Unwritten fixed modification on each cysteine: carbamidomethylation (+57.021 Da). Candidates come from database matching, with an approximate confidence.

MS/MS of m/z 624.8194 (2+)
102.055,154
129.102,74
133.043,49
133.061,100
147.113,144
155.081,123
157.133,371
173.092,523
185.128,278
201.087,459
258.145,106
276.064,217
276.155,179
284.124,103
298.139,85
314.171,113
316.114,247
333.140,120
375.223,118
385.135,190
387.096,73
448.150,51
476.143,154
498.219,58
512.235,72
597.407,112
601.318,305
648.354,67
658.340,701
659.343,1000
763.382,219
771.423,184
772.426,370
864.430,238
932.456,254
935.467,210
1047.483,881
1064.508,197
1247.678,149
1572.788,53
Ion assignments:
  147.113 y1 +K
  276.155 y2 +E
  648.354 y6
  763.382 y7 +N[Deamidated]
  864.430 y8 +T
  935.467 y9 +A
  1064.508 y10 +E
  185.128 b2 +AL
  314.171 b3 +E
  129.102 y1-H2O
  258.145 y2-H2O
  1047.483 y10-NH3
  157.133 a2
  102.055 imm E
Potential peptides: {"ALEATN[Deamidated]GTTLEK": "firm, 99%"}
Molecular formula: C52H89N13O22 | Theoretical neutral mass: 1247.6245 Da | Share of listed intensity explained: 35% | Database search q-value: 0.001 | Measured neutral mass: 1247.624 Da | Order taken from the database: A1-L2, G7-L10

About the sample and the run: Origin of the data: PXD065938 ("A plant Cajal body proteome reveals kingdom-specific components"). Organism of origin: Nicotiana benthamiana. The study isolates plant Cajal bodies from Nicotiana benthamiana leaves by fluorescence-activated nuclei and particle sorting of coilin-GFP-labelled particles and profiles them by label-free proteomics against nuclear input and negative-control samples. TurboID proximity labelling with Cajal body proteins as baits, against free TurboID, complements the isolated proteome. The deposited runs are search-engine peak list partitions, each pooling spectra from all samples of one experiment. Conditions of this sample: material: leaf nuclear fractions and isolated Cajal bodies; extract: fluorescence-activated sorted nuclei and particles, crosslink reversed; method: label-free, Orbitrap Exploris 480, top20 HCD; pooled peak list. The peptides result from digestion with trypsin. These are deconvoluted peaks, so an ion of higher charge, the precursor included, can appear at its 1+ m/z.